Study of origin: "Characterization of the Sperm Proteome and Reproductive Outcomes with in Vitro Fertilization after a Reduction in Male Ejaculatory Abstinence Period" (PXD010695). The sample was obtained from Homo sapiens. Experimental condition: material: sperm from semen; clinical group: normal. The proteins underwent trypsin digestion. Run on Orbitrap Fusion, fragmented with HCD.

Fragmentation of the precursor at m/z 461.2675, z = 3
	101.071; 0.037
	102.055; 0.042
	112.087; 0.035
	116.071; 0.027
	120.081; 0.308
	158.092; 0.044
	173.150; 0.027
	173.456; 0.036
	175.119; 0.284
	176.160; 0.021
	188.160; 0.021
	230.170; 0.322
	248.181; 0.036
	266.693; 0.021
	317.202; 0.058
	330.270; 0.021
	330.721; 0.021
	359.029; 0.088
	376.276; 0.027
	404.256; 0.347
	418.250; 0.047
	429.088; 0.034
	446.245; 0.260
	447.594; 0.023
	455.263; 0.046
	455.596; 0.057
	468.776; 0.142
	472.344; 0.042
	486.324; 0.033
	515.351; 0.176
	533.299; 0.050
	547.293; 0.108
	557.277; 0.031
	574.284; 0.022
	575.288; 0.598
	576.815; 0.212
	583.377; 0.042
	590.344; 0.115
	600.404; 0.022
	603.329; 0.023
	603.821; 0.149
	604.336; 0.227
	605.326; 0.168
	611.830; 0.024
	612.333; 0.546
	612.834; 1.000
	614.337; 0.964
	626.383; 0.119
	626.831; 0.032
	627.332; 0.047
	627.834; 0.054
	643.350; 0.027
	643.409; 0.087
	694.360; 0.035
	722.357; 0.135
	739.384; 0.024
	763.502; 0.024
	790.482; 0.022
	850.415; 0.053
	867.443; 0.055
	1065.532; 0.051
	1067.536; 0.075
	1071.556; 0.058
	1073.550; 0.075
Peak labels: [(175.119, "y(1) +R"), (266.693, "y(2)^2 +K(tmt)"), (330.721, "y(3)^2 +Q"), (404.256, "y(4)^2 +F"), (468.776, "y(5)^2 +E"), (533.299, "y(6)^2 +E"), (317.202, "b(1) +(tmt)-S"), (446.245, "b(2) +E"), (575.288, "b(3) +E"), (722.357, "b(4) +F"), (850.415, "b(5) +Q"), (604.336, "b(6)^2 +K(tmt)"), (158.092, "y(1)-17"), (515.351, "y(2)-17"), (643.409, "y(3)-17"), (790.482, "y(4)-17"), (557.277, "b(3)-18"), (418.250, "a(2)"), (547.293, "a(3)"), (694.360, "a(4)"), (455.263, "precursor-18^3"), (101.071, "imm. Q"), (102.055, "imm. E"), (112.087, "imm. R-17"), (120.081, "imm. F"), (230.170, "tag ion"), (455.596, "precursor-18^3 13C")]
Peptide: (tmt)-SEEFQK(tmt)R (confidence 0.99)
Mods: a TMT 6/10/11-plex tag on the N-terminus and a TMT 6/10/11-plex tag on K6
Elemental formula: C55[13C]8H102N14[15N]2O18
Theoretical neutral mass: 1380.7767 Da
Precursor error: +2.9 ppm
Protein: Prostatic acid phosphatase (ACP3, P15309)
Residues: 174-180
Observed mass: 1380.781 Da
Order not shown by the fragments: none